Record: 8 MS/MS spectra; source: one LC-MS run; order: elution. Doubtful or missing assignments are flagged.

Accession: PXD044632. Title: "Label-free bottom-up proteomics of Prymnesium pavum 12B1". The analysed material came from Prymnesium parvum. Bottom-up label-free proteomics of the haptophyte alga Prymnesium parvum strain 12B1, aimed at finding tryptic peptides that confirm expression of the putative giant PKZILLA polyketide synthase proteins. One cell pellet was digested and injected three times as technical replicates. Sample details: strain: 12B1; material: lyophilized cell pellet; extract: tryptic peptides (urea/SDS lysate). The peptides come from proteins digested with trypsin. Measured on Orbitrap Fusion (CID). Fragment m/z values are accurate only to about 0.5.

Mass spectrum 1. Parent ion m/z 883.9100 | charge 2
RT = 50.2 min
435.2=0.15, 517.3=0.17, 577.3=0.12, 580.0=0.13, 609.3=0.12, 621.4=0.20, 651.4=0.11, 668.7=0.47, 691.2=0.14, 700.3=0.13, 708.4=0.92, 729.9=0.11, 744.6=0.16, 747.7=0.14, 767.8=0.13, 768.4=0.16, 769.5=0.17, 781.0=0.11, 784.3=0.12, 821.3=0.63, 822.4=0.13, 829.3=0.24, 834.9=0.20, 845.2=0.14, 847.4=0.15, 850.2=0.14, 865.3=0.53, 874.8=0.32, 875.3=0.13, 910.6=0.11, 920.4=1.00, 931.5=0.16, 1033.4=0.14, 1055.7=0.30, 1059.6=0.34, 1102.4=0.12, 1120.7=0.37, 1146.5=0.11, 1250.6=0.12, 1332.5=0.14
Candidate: VDGSC(+57.02)QSIVISGESGSGK (prob. 90%)
Elemental formula: C70H119N21O30S
Calculated monoisotopic mass: 1765.8152 Da
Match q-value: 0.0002
Annotation: 435.2 y5, 517.3 y11++, 621.4 y7, 708.4 y8, 821.3 y9, 822.4 y9 13C, 829.3 b8-H2O, 847.4 b8, 874.8 precursor-H2O++, 920.4 y10, 1033.4 y11, 1059.6 b10, 1120.7 y12, 1146.5 b11, 1332.5 b13

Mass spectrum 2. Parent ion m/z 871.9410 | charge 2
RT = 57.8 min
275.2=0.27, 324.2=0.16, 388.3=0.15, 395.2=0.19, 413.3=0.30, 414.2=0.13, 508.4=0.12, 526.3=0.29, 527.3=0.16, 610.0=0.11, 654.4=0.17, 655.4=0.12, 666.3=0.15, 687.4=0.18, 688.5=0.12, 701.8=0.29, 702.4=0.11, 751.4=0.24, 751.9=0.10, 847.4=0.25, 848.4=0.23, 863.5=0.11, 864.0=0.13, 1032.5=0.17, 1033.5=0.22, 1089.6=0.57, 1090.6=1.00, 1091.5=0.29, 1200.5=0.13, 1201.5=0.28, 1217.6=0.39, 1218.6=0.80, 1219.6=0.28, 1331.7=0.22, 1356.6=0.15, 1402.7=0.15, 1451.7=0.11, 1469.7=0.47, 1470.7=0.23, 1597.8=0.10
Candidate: EIVAIQGGQC(+57.02)GNQIGAK (prob. 99%)
Elemental formula: C72H123N23O25S
Calculated monoisotopic mass: 1741.8781 Da
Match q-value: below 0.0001
Annotation: 275.2 y3, 324.2 b3-H2O, 388.3 y4, 395.2 b4-H2O, 413.3 b4, 508.4 b5-H2O, 526.3 b5, 654.4 b6, 687.4 y7, 751.4 b8-NH3, 847.4 y8, 1032.5 y10, 1089.6 y11, 1200.5 y12-NH3, 1217.6 y12, 1451.7 b14-NH3

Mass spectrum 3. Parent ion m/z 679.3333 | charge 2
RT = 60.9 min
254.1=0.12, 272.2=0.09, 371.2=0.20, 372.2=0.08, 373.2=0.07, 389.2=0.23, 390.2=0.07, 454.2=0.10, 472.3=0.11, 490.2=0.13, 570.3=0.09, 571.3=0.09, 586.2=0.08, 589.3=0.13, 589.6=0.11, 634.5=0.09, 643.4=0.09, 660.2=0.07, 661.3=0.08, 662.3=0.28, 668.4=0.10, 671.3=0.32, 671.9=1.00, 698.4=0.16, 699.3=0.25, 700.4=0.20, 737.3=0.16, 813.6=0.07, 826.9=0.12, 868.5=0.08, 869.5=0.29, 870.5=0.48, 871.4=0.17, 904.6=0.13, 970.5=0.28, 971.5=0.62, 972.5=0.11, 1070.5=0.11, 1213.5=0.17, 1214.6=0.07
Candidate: STTVTGIEM(+15.99)FQK (prob. 90%)
Elemental formula: C58H96N14O21S
Calculated monoisotopic mass: 1356.6595 Da
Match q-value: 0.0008
Annotation: 272.2 b3-H2O, 371.2 b4-H2O, 389.2 b4, 390.2 b4 13C, 472.3 b5-H2O, 490.2 b5, 660.2 b7, 671.3 precursor-NH3++, 698.4 y5, 868.5 y7

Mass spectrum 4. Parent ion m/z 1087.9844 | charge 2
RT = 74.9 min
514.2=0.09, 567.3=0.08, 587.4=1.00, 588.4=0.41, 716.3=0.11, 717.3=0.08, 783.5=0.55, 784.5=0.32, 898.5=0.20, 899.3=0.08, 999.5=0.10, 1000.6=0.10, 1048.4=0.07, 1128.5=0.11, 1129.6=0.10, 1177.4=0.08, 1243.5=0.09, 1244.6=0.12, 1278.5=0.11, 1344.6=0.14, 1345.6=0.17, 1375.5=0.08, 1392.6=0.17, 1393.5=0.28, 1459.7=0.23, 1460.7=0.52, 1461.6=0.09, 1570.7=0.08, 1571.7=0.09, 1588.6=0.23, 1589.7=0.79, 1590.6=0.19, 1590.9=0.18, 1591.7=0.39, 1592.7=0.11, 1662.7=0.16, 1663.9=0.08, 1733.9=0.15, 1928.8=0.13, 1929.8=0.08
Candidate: AAAGGDAAMDTDETDPVPEITK (prob. 90%)
Elemental formula: C89H143N23O38S
Calculated monoisotopic mass: 2173.9685 Da
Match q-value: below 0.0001
Annotation: 514.2 b7, 567.3 b8-H2O, 587.4 y5, 588.4 y5 13C, 716.3 b9, 783.5 y7, 784.5 y7 13C, 898.5 y8, 999.5 y9, 1128.5 y10, 1129.6 y10 13C, 1243.5 y11, 1344.6 y12, 1375.5 b15-NH3, 1392.6 b15, 1459.7 y13, 1570.7 b17-H2O, 1571.7 b17-NH3, 1588.6 b17

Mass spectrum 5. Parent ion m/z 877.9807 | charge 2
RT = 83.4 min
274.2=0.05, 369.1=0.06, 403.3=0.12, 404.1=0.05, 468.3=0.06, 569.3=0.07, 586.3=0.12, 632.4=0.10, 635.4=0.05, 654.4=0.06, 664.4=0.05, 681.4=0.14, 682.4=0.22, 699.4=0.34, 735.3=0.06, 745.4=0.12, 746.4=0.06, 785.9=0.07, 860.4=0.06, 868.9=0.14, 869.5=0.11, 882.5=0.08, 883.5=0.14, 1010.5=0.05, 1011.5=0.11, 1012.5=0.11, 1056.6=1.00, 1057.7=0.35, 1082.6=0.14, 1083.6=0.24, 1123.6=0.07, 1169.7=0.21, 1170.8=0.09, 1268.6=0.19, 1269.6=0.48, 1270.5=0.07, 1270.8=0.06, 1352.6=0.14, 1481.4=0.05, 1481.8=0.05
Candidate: AASENIIPASTGAALAVAK (prob. 60%)
Annotation: 569.3 b6-NH3, 586.3 b6, 681.4 b7-H2O, 682.4 b7-NH3 or y8-H2O, 699.4 b7, 868.9 precursor-H2O++, 1056.6 y12, 1057.7 y12 13C, 1169.7 y13, 1170.8 y13 13C

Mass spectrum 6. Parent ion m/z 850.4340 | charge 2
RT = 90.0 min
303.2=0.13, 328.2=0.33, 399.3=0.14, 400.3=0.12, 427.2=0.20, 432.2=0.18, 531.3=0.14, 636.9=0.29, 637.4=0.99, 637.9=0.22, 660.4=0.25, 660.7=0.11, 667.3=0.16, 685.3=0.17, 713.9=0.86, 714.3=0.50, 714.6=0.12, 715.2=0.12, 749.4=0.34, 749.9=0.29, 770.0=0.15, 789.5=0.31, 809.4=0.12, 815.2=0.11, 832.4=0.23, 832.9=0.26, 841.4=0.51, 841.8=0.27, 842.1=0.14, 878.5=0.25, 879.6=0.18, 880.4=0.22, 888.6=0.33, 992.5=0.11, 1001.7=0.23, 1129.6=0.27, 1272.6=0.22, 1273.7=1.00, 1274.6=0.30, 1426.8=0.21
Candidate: AMAPAEQLVEEVEKR (prob. 99%)
Elemental formula: C72H122N20O25S
Calculated monoisotopic mass: 1698.8611 Da
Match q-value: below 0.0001
Annotation: 303.2 y2, 432.2 y3, 531.3 y4, 660.4 y5, 713.9 y12++, 749.4 y13++, 789.5 y6, 815.2 y14++, 841.4 precursor-H2O++, 888.6 y7, 1001.7 y8, 1129.6 y9, 1426.8 y12

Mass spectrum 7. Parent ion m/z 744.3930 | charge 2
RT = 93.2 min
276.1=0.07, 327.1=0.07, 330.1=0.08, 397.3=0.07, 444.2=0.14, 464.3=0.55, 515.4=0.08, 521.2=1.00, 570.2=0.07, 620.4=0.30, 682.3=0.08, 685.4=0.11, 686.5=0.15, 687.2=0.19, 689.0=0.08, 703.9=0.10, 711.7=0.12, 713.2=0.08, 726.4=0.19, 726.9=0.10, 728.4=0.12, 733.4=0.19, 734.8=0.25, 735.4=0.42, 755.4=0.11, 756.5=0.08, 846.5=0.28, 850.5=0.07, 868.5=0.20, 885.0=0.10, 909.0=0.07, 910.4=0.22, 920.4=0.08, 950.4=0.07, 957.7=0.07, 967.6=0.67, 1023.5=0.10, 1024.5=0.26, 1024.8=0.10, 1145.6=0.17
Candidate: NEVAEVILVGGMTR (prob. 99%)
Elemental formula: C63H110N18O21S
Calculated monoisotopic mass: 1486.7814 Da
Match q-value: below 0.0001
Annotation: 276.1 y2, 397.3 b4-NH3, 464.3 y4, 521.2 y5, 620.4 y6, 733.4 y7, 735.4 precursor-H2O++, 755.4 b7, 846.5 y8, 850.5 b8-H2O, 868.5 b8, 950.4 b9-NH3, 967.6 b9, 1024.5 b10, 1145.6 y11

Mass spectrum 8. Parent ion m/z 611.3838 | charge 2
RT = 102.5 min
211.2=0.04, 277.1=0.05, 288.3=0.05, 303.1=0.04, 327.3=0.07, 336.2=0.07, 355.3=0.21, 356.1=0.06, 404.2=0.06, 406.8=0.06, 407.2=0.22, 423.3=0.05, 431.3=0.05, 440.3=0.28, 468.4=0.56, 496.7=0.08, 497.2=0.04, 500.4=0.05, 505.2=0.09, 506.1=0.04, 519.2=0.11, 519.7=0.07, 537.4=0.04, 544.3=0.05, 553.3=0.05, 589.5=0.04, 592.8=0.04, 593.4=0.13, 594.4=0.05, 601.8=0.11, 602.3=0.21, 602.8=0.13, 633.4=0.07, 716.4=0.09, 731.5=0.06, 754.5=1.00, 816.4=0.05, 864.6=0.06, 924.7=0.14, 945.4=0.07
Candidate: ALIGIPLLQQR (prob. 99%)
Elemental formula: C56H100N16O14
Calculated monoisotopic mass: 1220.7605 Da
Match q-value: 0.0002
Annotation: 303.1 y2, 327.3 a4, 355.3 b4, 356.1 b4 13C, 431.3 y3, 440.3 a5, 468.4 b5, 519.2 y9++, 537.4 a6, 544.3 y4, 602.3 precursor-H2O++, 754.5 y6, 924.7 y8